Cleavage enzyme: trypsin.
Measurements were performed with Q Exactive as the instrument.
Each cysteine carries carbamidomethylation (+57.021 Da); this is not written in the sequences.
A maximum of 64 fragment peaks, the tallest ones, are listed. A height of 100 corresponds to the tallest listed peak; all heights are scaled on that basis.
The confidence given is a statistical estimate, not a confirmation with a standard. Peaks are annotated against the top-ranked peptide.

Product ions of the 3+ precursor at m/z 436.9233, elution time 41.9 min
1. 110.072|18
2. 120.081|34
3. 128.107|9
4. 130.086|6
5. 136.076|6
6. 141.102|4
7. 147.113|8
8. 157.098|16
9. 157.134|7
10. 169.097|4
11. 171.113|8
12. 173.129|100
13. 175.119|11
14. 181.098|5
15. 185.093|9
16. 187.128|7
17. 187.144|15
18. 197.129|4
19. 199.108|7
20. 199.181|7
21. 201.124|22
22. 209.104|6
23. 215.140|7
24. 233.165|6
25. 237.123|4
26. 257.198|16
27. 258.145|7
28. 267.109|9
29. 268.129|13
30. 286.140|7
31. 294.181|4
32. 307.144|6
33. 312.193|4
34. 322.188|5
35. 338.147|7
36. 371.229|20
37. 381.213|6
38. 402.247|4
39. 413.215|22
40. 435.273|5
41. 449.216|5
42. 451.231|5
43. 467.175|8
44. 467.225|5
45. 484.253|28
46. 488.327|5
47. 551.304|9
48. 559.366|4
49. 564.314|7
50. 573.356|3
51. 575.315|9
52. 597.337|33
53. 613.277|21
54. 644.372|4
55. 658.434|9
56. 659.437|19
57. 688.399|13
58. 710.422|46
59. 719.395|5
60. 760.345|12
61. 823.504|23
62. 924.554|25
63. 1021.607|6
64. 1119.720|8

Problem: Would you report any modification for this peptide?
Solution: Nope.

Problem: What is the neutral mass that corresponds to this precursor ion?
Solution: Computed: 1307.748 Da. Method: (m/z − 1.00728) × 3.

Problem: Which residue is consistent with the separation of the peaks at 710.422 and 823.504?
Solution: The spacing of 113.082 matches leucine or isoleucine (L/I), whose residue mass is 113.084.

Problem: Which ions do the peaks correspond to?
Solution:
y1+	147.113
y3+	413.215
y4+	484.253
y5+	597.337
y6+	710.422
y7+	823.504
y8+	924.554
y9+	1021.607
b2+	201.124
y1-NH3+	130.086
y2-H2O+	258.145
y4-NH3+	467.225
a2+	173.129
internal-SP-CO	157.098
internal-PT-CO	171.113
internal-PT-H2O	181.098
internal-SP	185.093
internal-TI-CO	187.144
internal-TI-H2O	197.129
internal-PT	199.108
internal-AH	209.104
internal-TI	215.140
internal-HE	267.109
internal-SPT-H2O	268.129
internal-SPT	286.140
internal-PTI-H2O	294.181
internal-PTI	312.193
internal-IAH	322.188
internal-AHE	338.147
internal-LIAH	435.273
internal-IAHE	451.231
immonium H	110.072

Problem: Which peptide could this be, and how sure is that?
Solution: {"SISPTILIAHEK": "99%"}

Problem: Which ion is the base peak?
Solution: m/z: 173.129 | Ion: a2+ | Description: the first 2 residues (SI), charge 1+, minus CO